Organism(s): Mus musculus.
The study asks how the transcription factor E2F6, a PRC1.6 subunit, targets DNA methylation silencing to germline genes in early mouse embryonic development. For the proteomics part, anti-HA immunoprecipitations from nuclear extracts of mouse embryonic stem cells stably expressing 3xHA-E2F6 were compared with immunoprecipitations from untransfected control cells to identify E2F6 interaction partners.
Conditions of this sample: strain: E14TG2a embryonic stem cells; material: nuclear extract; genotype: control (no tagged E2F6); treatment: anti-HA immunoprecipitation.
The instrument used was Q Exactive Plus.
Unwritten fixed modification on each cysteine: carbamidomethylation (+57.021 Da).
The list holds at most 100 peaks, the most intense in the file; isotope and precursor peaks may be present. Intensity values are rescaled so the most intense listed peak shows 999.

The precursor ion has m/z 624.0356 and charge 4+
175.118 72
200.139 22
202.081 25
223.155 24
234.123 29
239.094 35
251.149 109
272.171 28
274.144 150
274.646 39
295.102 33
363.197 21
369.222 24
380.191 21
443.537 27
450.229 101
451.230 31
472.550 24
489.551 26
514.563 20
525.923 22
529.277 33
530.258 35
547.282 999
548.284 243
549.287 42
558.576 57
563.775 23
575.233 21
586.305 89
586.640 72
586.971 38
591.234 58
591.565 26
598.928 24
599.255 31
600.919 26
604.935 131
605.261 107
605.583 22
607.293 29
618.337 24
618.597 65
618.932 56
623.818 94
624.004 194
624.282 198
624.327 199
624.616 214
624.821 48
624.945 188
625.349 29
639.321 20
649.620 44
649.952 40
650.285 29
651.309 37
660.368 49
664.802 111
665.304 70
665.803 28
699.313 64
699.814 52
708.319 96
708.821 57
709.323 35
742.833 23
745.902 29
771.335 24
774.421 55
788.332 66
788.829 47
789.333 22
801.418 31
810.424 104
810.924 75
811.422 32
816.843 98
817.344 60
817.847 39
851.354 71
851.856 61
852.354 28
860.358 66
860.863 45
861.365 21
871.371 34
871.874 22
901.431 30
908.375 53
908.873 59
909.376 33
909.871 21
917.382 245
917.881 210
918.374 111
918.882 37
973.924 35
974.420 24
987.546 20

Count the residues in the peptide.
Residues: 23.

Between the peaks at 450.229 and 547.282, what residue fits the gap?
It works out to 97.053, which fits proline (P) (residue mass 97.053).

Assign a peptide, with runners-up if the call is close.
1) KGCHRPTTSTSDSCGSNIPSTSR - confident, 99%

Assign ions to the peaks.
175.118,y1
202.081,SN internal
274.144,y5^2+
274.646,y5^2+ isotope
363.197,y3
443.537,b12^3+
450.229,y4
451.230,y4 isotope
472.550,b13^3+
529.277,y5-H2O
530.258,y5-NH3
547.282,y5
548.284,y5 isotope
549.287,y5 2nd isotope
563.775,b10^2+
607.293,b11^2+
639.321,b5
649.620,b18^3+
649.952,b18^3+ isotope
650.285,b18^3+ 2nd isotope
660.368,y6
664.802,b12^2+
665.304,b12^2+ isotope
665.803,b12^2+ 2nd isotope
699.313,b13-H2O^2+
699.814,b13-H2O^2+ isotope
708.319,b13^2+
708.821,b13^2+ isotope
709.323,b13^2+ 2nd isotope
788.332,b14^2+
788.829,b14^2+ isotope
789.333,b14^2+ 2nd isotope
816.843,b15^2+
817.344,b15^2+ isotope
817.847,b15^2+ 2nd isotope
851.354,b16-H2O^2+
851.856,b16-H2O^2+ isotope
852.354,b16-H2O^2+ 2nd isotope
860.358,b16^2+
860.863,b16^2+ isotope
861.365,b16^2+ 2nd isotope
901.431,y9-NH3
908.375,b17-H2O^2+
908.873,b17-H2O^2+ isotope
909.376,b17-H2O^2+ 2nd isotope
909.871,b17-H2O^2+ 3rd isotope
917.382,b17^2+
917.881,b17^2+ isotope
918.374,b17^2+ 2nd isotope
918.882,b17^2+ 3rd isotope
973.924,b18^2+
974.420,b18^2+ isotope

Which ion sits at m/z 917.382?
m/z 917.382 represents b17^2+, namely the first 17 residues (KGCHRPTTSTSDSCGSN), charge 2+.

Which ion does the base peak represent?
That peak, m/z 547.282, is y5: the last 5 residues (PSTSR), charge 1+.

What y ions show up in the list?
y1, y3, y4, y5 and y6.